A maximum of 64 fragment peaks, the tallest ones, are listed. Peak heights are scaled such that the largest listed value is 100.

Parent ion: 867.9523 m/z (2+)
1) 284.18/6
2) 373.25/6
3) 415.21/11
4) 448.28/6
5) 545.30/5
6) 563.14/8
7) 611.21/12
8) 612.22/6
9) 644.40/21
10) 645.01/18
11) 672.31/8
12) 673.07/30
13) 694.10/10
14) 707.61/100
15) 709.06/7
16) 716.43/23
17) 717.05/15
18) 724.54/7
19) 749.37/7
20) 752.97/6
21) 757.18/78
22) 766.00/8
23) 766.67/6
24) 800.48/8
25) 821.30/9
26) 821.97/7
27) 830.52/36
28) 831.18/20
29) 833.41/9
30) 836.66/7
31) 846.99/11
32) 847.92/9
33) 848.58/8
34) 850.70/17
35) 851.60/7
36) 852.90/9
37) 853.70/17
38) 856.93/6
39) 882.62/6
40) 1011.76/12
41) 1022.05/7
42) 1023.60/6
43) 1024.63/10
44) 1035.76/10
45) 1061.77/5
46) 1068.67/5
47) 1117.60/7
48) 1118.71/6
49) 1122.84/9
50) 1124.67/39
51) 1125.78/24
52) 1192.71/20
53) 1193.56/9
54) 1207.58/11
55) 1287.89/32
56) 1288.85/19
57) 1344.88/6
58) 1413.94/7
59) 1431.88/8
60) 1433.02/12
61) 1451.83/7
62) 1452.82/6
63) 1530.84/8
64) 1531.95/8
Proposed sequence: [+57.0215]-IIMKPLEELYGSVEG
Reliability: more likely than not, 65%
Next best: none of these [less likely, 35%]
Measured neutral mass: 1733.890 Da
Annotation:
284.18 → b2
373.25 → y4-H2O
415.21 → b3
448.28 → y5
563.14 → b9++
611.21 → y6
612.22 → y6 isotope
673.07 → b11++
707.61 → b12-H2O++
724.54 → y7
757.18 → b13-H2O++
766.00 → b13++
830.52 → b14++
853.70 → y8
882.62 → b7
1011.76 → b8
1124.67 → b9
1125.78 → b9 isotope
1192.71 → y11
1193.56 → y11 isotope
1287.89 → b10
1288.85 → b10 isotope
1344.88 → b11
1413.94 → b12-H2O
1431.88 → b12
1451.83 → y13
1452.82 → y13 isotope
1530.84 → b13
1531.95 → b13 isotope

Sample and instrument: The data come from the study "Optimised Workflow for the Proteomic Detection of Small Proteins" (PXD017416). Species: Bacillus subtilis subsp. subtilis str. 168. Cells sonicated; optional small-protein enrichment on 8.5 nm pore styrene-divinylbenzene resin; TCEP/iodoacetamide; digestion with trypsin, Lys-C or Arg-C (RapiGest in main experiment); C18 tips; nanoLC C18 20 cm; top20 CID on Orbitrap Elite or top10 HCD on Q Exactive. The sample: strain: 168 trp+; material: cells; extract: Lys-C digest; method: LTQ Orbitrap Elite, CID. The digesting enzyme was trypsin. Precursor fragmentation: CID. Low-resolution MS/MS; allow 0.5 m/z on fragment masses.